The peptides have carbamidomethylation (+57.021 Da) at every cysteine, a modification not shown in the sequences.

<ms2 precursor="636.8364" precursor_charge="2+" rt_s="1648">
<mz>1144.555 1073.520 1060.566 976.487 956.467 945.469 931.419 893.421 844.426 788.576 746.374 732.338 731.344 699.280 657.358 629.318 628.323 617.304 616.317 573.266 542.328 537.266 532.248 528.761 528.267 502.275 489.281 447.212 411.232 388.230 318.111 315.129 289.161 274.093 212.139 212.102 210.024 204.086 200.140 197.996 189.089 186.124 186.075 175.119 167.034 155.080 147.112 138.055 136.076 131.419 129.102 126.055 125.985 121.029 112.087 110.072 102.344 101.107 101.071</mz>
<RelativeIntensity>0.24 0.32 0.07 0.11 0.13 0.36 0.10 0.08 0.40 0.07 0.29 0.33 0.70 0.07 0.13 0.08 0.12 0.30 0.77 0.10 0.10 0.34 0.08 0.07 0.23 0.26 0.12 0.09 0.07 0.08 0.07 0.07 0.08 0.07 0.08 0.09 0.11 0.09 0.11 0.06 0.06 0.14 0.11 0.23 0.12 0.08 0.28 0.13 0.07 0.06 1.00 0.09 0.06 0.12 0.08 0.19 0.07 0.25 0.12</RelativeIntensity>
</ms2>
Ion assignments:
* 175.119 = y1
* 289.161 = y2
* 388.230 = y3
* 502.275 = y4
* 616.317 = y5
* 731.344 = y6
* 844.426 = y7
* 945.469 = y8
* 1073.520 = y9
* 537.266 = y9++
* 1144.555 = y10
* 200.140 = b2
* 542.328 = b5
* 657.358 = b6
* 528.267 = y9-H2O++
* 528.761 = y9-NH3++
* 411.232 = b4-H2O
* 101.107 = a1
* 628.323 = precursor-NH3++
* 101.071 = Q immonium
* 112.087 = R-NH3 immonium
Assignment: KAQTLN(+0.98)NNVNR - strong; or KAQTLNN(+0.98)NVNR - very weak
PTMs: deamidation on N6
Neutral mass: 1271.658 Da
Residues whose order the peaks leave open: none

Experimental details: In terms of species, the sample is from Homo sapiens. The enzyme used for digestion was trypsin. Fragment ions were generated by HCD.